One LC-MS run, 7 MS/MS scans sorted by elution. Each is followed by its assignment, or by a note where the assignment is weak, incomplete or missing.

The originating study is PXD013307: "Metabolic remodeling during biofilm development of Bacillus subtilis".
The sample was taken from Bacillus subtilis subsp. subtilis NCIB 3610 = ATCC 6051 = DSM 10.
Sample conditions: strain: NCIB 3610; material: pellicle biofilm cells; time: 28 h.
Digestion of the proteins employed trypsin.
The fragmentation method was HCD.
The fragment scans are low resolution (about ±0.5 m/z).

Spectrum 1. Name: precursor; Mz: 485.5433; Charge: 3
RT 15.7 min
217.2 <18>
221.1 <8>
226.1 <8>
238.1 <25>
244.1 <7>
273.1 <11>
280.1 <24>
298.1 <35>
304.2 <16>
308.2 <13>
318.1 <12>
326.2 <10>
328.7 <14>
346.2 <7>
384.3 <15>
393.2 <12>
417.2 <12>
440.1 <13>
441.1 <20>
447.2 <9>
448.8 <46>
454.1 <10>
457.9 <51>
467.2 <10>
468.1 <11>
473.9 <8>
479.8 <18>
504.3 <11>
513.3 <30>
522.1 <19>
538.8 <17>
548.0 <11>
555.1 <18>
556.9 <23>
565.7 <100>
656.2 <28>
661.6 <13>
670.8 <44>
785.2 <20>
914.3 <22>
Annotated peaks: no ion series assigned
Potential peptides: unidentified
Neutral mass: 1453.608 Da

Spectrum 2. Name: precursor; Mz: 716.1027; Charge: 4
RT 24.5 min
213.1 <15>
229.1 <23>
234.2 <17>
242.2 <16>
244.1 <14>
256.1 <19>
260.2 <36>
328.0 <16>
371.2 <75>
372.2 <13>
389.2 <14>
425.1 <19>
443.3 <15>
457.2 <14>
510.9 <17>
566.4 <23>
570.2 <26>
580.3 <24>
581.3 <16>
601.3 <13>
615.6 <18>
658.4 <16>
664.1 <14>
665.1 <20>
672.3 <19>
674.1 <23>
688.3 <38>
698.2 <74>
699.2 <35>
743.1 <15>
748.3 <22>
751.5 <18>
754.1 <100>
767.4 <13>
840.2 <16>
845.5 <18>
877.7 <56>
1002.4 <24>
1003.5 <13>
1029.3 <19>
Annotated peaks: 242.2 = y2-H2O, 260.2 = y2, 328.0 = b3, 601.3 = b6, 698.2 = b7, 699.2 = b7 iso1, 754.1 = y23(3+), 767.4 = y16(2+), 877.7 = y27(3+), 1002.4 = y11, 1003.5 = y11 iso1
Potential peptides:
#1 ETPTGDPRGEATDHGTHVAGTVAANGTIK selected as M+1 (85%)
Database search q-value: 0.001; Neutral mass: 2860.382 Da (M+1 peak)

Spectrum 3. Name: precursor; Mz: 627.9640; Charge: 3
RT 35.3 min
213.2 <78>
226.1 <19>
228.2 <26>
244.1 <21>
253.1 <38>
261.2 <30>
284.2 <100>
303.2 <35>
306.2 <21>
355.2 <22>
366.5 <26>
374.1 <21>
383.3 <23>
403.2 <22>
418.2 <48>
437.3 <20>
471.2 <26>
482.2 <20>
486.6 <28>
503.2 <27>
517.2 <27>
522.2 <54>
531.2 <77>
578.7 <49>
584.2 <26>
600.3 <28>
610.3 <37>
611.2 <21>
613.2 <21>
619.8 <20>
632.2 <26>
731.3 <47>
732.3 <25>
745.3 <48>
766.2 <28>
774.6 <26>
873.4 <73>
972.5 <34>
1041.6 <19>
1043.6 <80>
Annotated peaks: 303.2 = y2, 306.2 = a2, 418.2 = y3, 471.2 = b3, 517.2 = y13(3+), 531.2 = y4, 619.8 = b10(2+), 731.3 = y6 or b5-H2O
Potential peptides:
#1 FWHDYQ[Deamidated]SGESLLDRK (80%)
Neutral mass: 1880.870 Da

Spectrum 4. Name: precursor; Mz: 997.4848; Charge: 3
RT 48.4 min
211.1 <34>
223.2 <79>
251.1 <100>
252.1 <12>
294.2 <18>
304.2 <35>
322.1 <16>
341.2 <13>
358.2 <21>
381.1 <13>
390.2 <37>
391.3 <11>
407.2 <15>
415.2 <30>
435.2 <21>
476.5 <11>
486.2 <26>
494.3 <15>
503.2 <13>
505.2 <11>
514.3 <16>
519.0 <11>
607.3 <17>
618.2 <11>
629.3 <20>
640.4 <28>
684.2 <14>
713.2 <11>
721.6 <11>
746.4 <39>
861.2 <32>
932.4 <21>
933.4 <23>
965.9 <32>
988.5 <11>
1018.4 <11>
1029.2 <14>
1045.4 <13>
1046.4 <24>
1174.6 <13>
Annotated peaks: 223.2 = a2, 251.1 = b2, 294.2 = a3, 304.2 = b6(2+) or b3-H2O, 322.1 = b3, 390.2 = y3, 391.3 = y3 iso1, 407.2 = a4, 435.2 = b4, 505.2 = y4, 519.0 = b9(2+), 607.3 = b6, 618.2 = y5, 640.4 = b11(2+), 721.6 = b12(2+), 746.4 = y6, 932.4 = y8, 1046.4 = y17(2+), 1174.6 = y10
Potential peptides:
#1 HLALTAYEHQDYPFEELADKLDTNR selected as M+1 (99%)
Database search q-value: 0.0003; Neutral mass: 2989.433 Da (M+1 peak)

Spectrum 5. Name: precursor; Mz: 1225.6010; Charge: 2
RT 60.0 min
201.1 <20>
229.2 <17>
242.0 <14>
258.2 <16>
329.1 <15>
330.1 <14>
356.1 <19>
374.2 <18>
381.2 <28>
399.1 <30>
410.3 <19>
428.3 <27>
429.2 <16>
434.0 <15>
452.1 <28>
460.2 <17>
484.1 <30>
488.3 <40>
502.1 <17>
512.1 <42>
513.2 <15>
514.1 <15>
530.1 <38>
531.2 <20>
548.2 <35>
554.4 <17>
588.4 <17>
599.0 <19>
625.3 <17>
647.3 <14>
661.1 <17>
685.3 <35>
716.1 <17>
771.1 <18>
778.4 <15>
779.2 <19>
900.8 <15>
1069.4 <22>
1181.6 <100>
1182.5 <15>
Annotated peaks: 201.1 = a2, 229.2 = b2, 399.1 = b4-H2O, 434.0 = y4, 502.1 = a5, 512.1 = b5-H2O, 513.2 = b5-H2O iso1, 530.1 = b5, 548.2 = y5, 647.3 = y6, 661.1 = b6, 771.1 = b7-H2O, 778.4 = y7
Potential peptides:
#1 DLTSLMQLEPEEATLMVNGETK selected as M+1 (90%)
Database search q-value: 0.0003; Neutral mass: 2449.187 Da (M+1 peak)

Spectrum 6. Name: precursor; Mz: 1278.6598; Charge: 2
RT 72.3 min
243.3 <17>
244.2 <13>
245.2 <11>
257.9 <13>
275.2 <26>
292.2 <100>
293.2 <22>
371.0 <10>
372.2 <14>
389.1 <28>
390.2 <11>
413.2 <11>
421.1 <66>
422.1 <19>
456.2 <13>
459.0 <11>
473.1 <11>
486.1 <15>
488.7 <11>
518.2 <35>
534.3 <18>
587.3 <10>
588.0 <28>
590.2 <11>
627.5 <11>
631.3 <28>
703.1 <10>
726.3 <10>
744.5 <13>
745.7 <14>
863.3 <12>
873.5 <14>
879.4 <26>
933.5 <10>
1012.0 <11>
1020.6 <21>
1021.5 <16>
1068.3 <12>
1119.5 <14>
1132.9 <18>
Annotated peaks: 275.2 = y2, 292.2 = b2, 372.2 = y3-NH3, 389.1 = y3, 421.1 = b3, 422.1 = b3 iso1, 518.2 = y4, 534.3 = b4, 631.3 = y5, 744.5 = y6, 873.5 = y7, 879.4 = b7, 1020.6 = y8, 1021.5 = y8 iso1, 1068.3 = y18(2+)
Potential peptides:
#1 YQELDDDPFILSVFELLENKK selected as M+1 (99%)
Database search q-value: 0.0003; Neutral mass: 2555.305 Da (M+1 peak)

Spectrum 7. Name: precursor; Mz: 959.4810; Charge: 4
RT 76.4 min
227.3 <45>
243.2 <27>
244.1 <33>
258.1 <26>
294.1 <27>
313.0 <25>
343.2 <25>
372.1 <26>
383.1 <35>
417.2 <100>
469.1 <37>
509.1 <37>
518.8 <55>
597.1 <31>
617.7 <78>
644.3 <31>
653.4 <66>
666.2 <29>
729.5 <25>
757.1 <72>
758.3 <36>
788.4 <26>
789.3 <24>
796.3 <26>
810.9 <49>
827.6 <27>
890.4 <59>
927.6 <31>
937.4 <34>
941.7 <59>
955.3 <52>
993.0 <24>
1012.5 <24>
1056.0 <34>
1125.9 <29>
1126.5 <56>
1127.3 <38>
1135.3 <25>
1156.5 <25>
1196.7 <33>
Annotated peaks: 227.3 = b2, 294.1 = y2, 597.1 = b5-H2O, 757.1 = b7, 758.3 = b7 iso1, 890.4 = y23(3+), 937.4 = b9-H2O, 1126.5 = y19(2+)
Potential peptides:
#1 IIC[Carbamidomethyl]VEAAPTVLPGFDPELVDYAVHYLEEN[Deamidated]GVEFK (25%)
#2 IIC[Carbamidomethyl]VEAAPTVLPGFDPELVDYAVHYLEENGVEFK selected as M+1 (20%)
Deamidation and a 13C precursor both add about 1 Da.
Neutral mass: 3833.895 Da